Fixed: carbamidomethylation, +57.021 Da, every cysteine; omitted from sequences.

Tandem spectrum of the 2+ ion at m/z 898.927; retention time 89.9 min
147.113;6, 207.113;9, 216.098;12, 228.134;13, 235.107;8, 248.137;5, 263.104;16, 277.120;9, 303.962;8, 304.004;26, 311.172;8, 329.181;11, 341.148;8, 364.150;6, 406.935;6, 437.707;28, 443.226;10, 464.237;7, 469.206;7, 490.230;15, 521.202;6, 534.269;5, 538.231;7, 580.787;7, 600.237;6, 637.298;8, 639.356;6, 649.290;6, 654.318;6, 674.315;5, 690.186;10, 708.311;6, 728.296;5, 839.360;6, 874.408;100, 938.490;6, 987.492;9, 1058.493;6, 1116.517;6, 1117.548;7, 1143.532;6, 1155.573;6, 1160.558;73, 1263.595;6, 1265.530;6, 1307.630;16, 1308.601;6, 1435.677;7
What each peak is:
1160.558: y10
263.104: b2
1307.630: y11
490.230: b4
637.298: b5
235.107: a2
341.148: int(PEN)
580.787: y10^2
464.237: y4
1435.677: y12
1143.532: y10-NH3
654.318: y11^2
147.113: y1
ID: FDVQFPENGWISTEK (confidence 90%)
Formula: C83H117N19O26
Monoisotopic mass: 1795.8417 Da
Explained intensity: 32%
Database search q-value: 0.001
Protein match: DnaJ homolog subfamily A member 2 (dnaja2b, Q7ZVS0)
Organism: Danio rerio
Observed mass: 1795.839 Da
Residues whose order the peaks leave open: F1-D2, P6-I11, S12-E14

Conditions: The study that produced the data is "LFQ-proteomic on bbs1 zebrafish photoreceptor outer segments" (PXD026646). Sample from Danio rerio. Recorded for this sample: material: photoreceptor outer segments (retina); genotype: bbs1 knockout; time: adult, 5 months; extract: sucrose gradient enriched outer segments. For digestion, trypsin was used. Fragmentation: HCD; instrument: Q Exactive HF.